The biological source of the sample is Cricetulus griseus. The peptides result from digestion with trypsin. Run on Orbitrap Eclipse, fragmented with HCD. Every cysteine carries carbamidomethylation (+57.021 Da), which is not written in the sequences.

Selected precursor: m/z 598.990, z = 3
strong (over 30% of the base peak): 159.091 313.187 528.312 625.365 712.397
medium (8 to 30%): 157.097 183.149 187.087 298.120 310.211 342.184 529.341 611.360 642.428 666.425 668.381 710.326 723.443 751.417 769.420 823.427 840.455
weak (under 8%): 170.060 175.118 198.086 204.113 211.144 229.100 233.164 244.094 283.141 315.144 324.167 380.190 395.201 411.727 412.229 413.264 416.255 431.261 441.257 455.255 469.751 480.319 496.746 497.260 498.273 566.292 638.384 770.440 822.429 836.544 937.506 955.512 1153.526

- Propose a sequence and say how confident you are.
  MPIVGLGTWQSPPGQVK - almost certain, 99%

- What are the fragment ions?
  431.261 y(4), 528.312 y(5), 625.365 y(6), 313.187 y(6) 2+, 712.397 y(7), 840.455 y(8), 229.100 b(2), 342.184 b(3), 441.257 b(4), 498.273 b(5), 611.360 b(6), 668.381 b(7), 769.420 b(8), 955.512 b(9), 823.427 y(8)-NH3, 411.727 y(8)-H2O 2+, 751.417 b(8)-H2O, 157.097 internal-VG, 183.149 internal-PI-CO, 211.144 internal-PI, 283.141 internal-PGQ, 310.211 internal-PIV, 315.144 internal-WQ, 380.190 internal-PPGQ, 480.319 internal-PIVGL, 159.091 immonium W
Likely also present: SVHAWEISDQLLQIR [z=3] - 175.118 y(1), 324.167 b(3), 395.201 b(4), 529.341 y(4), 642.428 y(5), 710.326 b(6), 1153.526 b(10)